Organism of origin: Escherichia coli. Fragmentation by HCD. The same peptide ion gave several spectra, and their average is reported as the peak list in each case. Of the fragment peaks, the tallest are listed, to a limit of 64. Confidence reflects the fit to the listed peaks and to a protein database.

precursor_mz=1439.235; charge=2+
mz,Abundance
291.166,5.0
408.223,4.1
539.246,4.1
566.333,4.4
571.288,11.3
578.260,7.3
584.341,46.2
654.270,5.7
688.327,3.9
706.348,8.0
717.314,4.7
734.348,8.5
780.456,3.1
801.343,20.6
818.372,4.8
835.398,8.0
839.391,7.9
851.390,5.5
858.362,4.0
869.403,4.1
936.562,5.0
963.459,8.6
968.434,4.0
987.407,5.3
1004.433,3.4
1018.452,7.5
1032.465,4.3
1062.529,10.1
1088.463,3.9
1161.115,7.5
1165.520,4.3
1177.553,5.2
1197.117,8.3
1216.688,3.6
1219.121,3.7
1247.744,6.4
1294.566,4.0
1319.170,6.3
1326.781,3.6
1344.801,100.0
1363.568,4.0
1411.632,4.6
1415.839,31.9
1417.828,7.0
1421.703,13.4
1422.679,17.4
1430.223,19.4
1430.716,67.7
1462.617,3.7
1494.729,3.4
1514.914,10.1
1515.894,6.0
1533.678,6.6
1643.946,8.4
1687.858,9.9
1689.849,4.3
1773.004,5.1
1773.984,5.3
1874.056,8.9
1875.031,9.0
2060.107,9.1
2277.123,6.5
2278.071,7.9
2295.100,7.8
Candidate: QLAEDNFGETEEVAPPTLRPVPPVSGK 99%
Modified residues: none; Matched intensity: 66%; Order not fixed by the main ion series: Q1-D5, N6-F7, G8-E9, P16-L18, P20-V21, P22-V24, S25-K27
Peak annotations: 291.17 is y3, 584.34 is y6, 780.46 is y8, 936.56 is y9, 1247.74 is y12, 1344.80 is y13, 1415.84 is y14, 1514.91 is y15, 1643.95 is y16, 1773.00 is y17, 1874.06 is y18, 2060.11 is y20, 1161.12 is y22^2, 818.37 is b7, 1004.43 is b9, 1363.57 is b12, 1462.62 is b13, 1533.68 is b14, 566.33 is y6-H2O, 1326.78 is y13-H2O, 539.25 is b5-H2O, 654.27 is b6-NH3, 801.34 is b7-NH3, 858.36 is b8-NH3, 987.41 is b9-NH3, 1088.46 is b10-NH3, 2277.12 is b21-NH3, 1430.22 is precursor-H2O^2, 1430.72 is precursor-NH3^2, 1515.89 is y15 13C, 1773.98 is y17 13C, 1875.03 is y18 13C